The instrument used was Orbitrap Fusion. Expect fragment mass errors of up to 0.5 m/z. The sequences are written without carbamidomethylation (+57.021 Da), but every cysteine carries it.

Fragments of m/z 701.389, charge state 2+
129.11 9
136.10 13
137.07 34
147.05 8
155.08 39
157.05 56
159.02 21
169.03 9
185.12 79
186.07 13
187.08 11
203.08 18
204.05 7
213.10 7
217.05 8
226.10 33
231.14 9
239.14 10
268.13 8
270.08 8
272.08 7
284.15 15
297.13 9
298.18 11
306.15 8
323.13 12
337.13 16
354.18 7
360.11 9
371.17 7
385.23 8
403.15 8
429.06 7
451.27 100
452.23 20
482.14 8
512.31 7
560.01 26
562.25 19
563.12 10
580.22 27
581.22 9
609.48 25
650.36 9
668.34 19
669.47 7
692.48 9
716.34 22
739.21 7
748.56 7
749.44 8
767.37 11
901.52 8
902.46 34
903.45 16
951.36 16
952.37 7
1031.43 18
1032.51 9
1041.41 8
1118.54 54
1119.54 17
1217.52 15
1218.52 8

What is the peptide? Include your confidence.
1. ALVSEWK[+8.0142]EPQAK[+8.0142]	99%

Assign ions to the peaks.
451.27 (y4), 185.12 (b2), 157.05 (a2), 1118.54 (y9), 155.08 (y1), 902.46 (y7), 137.07 (y1-H2O), 226.10 (y2), 580.22 (y5), 560.01 (y9++), 609.48 (y10++), 716.34 (y6), 159.02 (imm(W)), 452.23 (y4 M+1), 562.25 (y5-H2O), 668.34 (b6-H2O), 1031.43 (y8 or b9-NH3), 1119.54 (y9 M+1), 337.13 (y3-NH3), 903.45 (y7 M+1), 951.36 (b8), 1217.52 (y10), 284.15 (b3), 581.22 (y5 M+1), 692.48 (prec-H2O++), 482.14 (b5-H2O), 1218.52 (y10 M+1), 952.37 (b8 M+1), 669.47 (b6-H2O M+1), 354.18 (y3), 371.17 (b4)

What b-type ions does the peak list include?
b2, b3, b4 and b8.

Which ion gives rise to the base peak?
m/z 451.27 is due to y4, that is, the last 4 residues (PQAK), charge 1+.